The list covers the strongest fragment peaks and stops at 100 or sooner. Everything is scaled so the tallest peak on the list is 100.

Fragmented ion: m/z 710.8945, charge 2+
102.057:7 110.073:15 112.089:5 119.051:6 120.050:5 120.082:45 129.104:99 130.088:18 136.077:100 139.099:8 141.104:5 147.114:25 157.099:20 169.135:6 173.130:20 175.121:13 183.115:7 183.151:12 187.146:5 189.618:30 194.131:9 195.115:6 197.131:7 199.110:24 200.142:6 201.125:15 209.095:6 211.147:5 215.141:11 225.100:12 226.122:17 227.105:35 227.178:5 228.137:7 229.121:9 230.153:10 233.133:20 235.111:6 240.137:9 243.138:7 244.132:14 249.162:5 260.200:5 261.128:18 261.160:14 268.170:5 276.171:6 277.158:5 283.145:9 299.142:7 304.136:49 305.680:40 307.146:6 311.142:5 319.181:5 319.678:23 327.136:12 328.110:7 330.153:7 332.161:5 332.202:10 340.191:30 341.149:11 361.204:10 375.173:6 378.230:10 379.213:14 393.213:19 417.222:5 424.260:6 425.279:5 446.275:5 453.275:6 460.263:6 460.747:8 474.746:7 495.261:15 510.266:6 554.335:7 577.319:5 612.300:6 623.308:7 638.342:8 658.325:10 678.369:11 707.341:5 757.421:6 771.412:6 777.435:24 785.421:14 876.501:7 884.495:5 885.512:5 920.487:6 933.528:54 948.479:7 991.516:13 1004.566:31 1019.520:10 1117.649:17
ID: GVM[Oxidation]LAGVVTMAVTR
Posterior probability: 0.99
Competing matches: none close
PTMs: oxidation on M3 | Molecular formula: C60H109N17O18S2 | Error: +11.7 ppm | Intensity explained: 27% | Order not shown by the fragments: G1-V2, A11-V12
Explained peaks:
m/z 175.121: y1
m/z 276.171: y2
m/z 446.275: y4
m/z 577.319: y5
m/z 678.369: y6
m/z 777.435: y7
m/z 876.501: y8
m/z 933.528: y9
m/z 1004.566: y10
m/z 1117.649: y11
m/z 157.099: b2
m/z 304.136: b3
m/z 417.222: b4
m/z 240.137: b3-CH4SO
m/z 424.260: b5-CH4SO
m/z 129.104: a2
m/z 228.137: AGV internal
m/z 112.089: imm. R-NH3

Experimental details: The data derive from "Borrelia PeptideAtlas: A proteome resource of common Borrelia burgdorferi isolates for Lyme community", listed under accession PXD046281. Species of origin: Borreliella burgdorferi. Sample details: strain: B31; time: stationary phase; method: Q Exactive.